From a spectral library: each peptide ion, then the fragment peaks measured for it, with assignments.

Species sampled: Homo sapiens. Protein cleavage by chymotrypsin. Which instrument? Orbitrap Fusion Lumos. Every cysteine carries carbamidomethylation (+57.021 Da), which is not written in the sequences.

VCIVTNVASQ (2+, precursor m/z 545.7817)
101.070 14 [imm(Q)] / 110.071 7 / 111.344 4 / 117.101 4 /
120.080 17 / 124.546 4 / 129.102 13 / 130.050 27 [y1-NH3] /
132.101 7 / 136.075 17 / 147.076 79 [y1] / 166.085 13 /
174.751 5 / 178.361 15 / 181.060 5 / 182.080 7 /
186.087 6 / 197.118 5 / 199.071 11 / 205.096 6 /
205.982 6 / 214.115 7 / 216.097 21 [y2-H2O] / 217.080 26 [y2-NH3] /
234.108 100 [y2] / 243.078 9 / 247.106 12 / 260.107 33 [b2] /
274.120 7 [CI internal] / 282.182 10 / 287.134 9 [y3-H2O] / 289.748 6 /
305.143 8 [y3] / 315.167 11 [VTN internal] / 367.005 7 / 371.200 8 /
373.189 28 [b3] / 373.247 11 / 374.253 21 / 382.212 7 /
386.197 8 [y4-H2O] / 404.759 7 / 414.234 12 [VTNV internal] / 425.769 15 /
472.257 9 [b4] / 482.807 8 / 491.319 38 / 491.818 48 /
493.302 8 / 514.308 11 / 516.179 7 / 528.256 9 /
531.982 9 / 603.326 7 / 669.333 9 [b6-H2O] / 670.317 7 [b6-NH3] /
687.347 23 [b6] / 713.373 8 / 786.421 12 [b7] / 789.414 8
How sure: 0.99

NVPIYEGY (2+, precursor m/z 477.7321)
101.227 1 / 102.055 10 [imm(E)] / 102.091 2 / 104.070 1 /
110.071 2 / 114.892 1 / 119.049 2 / 120.081 50 /
122.080 2 / 123.116 2 / 125.203 2 / 127.086 7 /
129.101 7 / 132.101 2 / 133.085 3 / 136.076 73 [imm(Y)] /
136.087 4 / 140.143 2 / 141.102 12 / 147.042 2 /
149.059 2 / 155.081 2 / 165.042 2 / 165.055 23 /
166.086 69 / 166.102 3 / 169.097 14 / 177.111 2 /
178.362 4 / 182.081 80 [y1] / 183.149 32 / 186.123 100 [a2] /
187.070 2 / 193.097 27 / 197.128 2 / 199.180 4 /
202.105 2 / 211.144 45 / 214.097 2 / 214.118 27 [b2] /
215.140 2 / 227.173 3 / 228.170 3 / 239.102 43 [y2] /
243.133 4 / 249.159 4 / 265.118 11 / 277.089 2 /
279.170 12 / 293.114 24 / 306.053 6 / 311.172 9 [b3] /
313.183 2 / 314.172 3 / 324.670 3 / 332.124 2 /
346.213 2 / 348.166 2 / 350.134 16 [y3-H2O] / 351.200 3 /
363.168 7 / 368.143 3 [y3] / 369.214 2 / 372.698 3 /
374.207 29 [PIY internal] / 400.169 2 / 406.188 2 / 416.197 2 /
424.254 5 [b4] / 427.254 4 / 434.204 4 / 457.239 3 /
460.280 2 / 475.256 4 / 503.248 18 [PIYE internal] / 511.287 3 /
513.197 4 [y4-H2O] / 531.209 8 [y4] / 539.285 2 / 545.240 4 /
547.289 6 / 560.273 6 [PIYEG internal] / 561.067 2 / 563.247 3 /
587.317 5 [b5] / 612.330 5 / 613.307 2 / 614.349 3 /
617.291 2 / 624.369 3 / 658.320 5 / 676.332 29 /
693.624 3 / 716.373 2 / 725.415 3 / 741.351 9 [y6] /
743.402 2 / 771.399 3 / 789.418 8 / 797.414 2
How sure: 0.99

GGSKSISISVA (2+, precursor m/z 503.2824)
110.071 2 / 115.050 2 [b2] / 120.081 5 / 129.102 8 /
136.076 1 / 141.102 2 / 149.045 21 / 159.113 13 /
166.086 1 / 167.055 29 / 167.071 2 / 171.112 1 [y2-H2O] /
173.128 4 / 178.363 1 / 183.112 3 / 187.088 1 /
187.107 16 / 189.123 20 [y2] / 201.123 4 / 216.134 1 /
221.084 4 / 223.107 1 / 239.094 12 / 270.144 5 [SIS-H2O internal] /
276.154 3 [y3] / 281.051 15 / 282.180 1 / 288.155 2 [SIS internal] /
299.061 100 / 309.167 1 [b7 2+] / 312.166 1 [b4-H2O] / 326.969 1 /
330.177 2 [b4] / 341.018 3 / 342.705 2 / 343.201 1 /
344.976 16 / 351.710 1 / 359.028 16 / 367.687 1 /
377.218 1 / 381.190 1 / 382.704 1 / 383.229 1 /
386.222 2 / 391.214 5 / 399.197 2 [b5-H2O] / 400.217 9 [b9-H2O 2+] /
409.223 7 [b9 2+] / 415.036 35 / 417.208 3 [b5] / 435.756 1 /
451.192 1 / 455.500 2 / 455.751 2 / 458.750 1 /
463.000 1 / 469.204 1 / 469.504 1 / 477.244 1 /
485.271 2 / 486.233 2 / 495.253 1 / 512.279 3 [b6-H2O] /
530.292 9 [b6] / 546.264 2 / 563.290 1 / 564.278 6 /
581.301 3 / 582.291 2 / 599.313 9 [b7-H2O] / 616.360 1 /
617.324 17 [b7] / 633.300 2 / 650.326 3 / 651.305 6 /
667.377 1 / 668.334 5 / 669.329 4 / 677.367 1 /
684.405 1 / 685.386 2 / 686.344 7 / 694.381 1 /
702.406 1 / 704.359 2 / 712.401 4 [b8-H2O] / 730.409 10 [b8] /
746.383 1 / 763.411 4 / 764.392 3 / 772.425 1 /
781.418 7 / 782.412 2 / 785.412 1 / 799.430 31 [b9-H2O] /
817.440 19 [b9] / 916.512 1 [b10]
How sure: 0.85
Close rivals: SNKSISISVA	0.15